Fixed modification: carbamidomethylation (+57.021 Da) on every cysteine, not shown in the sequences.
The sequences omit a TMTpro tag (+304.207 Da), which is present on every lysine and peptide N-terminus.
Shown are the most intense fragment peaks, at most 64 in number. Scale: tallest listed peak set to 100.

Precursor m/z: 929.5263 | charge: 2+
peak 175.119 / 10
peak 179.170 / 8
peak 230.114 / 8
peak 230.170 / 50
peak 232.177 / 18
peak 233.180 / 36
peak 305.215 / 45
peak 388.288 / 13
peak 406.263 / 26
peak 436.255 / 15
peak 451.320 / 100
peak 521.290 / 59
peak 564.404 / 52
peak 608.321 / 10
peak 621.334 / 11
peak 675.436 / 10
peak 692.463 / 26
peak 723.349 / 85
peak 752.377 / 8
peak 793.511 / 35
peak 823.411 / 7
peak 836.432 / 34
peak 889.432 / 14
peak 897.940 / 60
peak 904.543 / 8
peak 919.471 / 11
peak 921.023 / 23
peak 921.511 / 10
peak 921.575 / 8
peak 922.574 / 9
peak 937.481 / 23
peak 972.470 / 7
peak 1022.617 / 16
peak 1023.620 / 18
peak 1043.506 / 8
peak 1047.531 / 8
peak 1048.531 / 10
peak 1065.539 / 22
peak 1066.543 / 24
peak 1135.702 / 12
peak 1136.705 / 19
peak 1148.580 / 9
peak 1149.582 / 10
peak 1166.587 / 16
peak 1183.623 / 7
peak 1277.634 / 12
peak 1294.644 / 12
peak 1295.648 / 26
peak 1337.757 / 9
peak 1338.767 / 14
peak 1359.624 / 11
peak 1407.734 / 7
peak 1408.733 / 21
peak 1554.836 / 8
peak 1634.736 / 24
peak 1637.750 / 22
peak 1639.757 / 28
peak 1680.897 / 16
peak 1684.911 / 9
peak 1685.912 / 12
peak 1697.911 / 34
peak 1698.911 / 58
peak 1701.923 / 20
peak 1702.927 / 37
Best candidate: TDSDLTQTQLK (0.99)
Molecular formula: C67[13C]14H138N16[15N]4O28
Calculated monoisotopic mass: 1857.0341 Da
Share of listed intensity explained: 53%
Bonds covered: 10 of 10
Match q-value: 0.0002
Observed mass: 1857.038 Da
Annotated peaks: TQ internal at 230.114 | intact tag at 305.215 | b1 at 406.263 | y1 at 451.320 | b2 at 521.290 | y2 at 564.404 | b3 at 608.321 | y3-NH3 at 675.436 | y3 at 692.463 | b4 at 723.349 | y4 at 793.511 | b5 at 836.432 | y5-NH3 at 904.543 | b6-H2O at 919.471 | y5 at 921.575 | y5 iso1 at 922.574 | b6 at 937.481 | y6 at 1022.617 | y6 iso1 at 1023.620 | b7-H2O at 1047.531 | b7-H2O iso1 at 1048.531 | b7 at 1065.539 | b7 iso1 at 1066.543 | y7 at 1135.702 | b8-H2O at 1148.580 | b8-H2O iso1 at 1149.582 | b8 at 1166.587 | b9 at 1294.644 | y9 at 1337.757 | y9 iso1 at 1338.767 | b10 at 1407.734
Probably co-isolated: MGQMAM(+15.99)GGAMGINNR/2 at m/z 929.94, with y1 at 175.119 | b3 at 621.334 | b4 at 752.377 | b5 at 823.411 | y9 at 889.432

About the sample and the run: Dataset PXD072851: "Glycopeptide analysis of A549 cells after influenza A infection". Peptides were generated by digestion with trypsin. Which fragmentation method? HCD.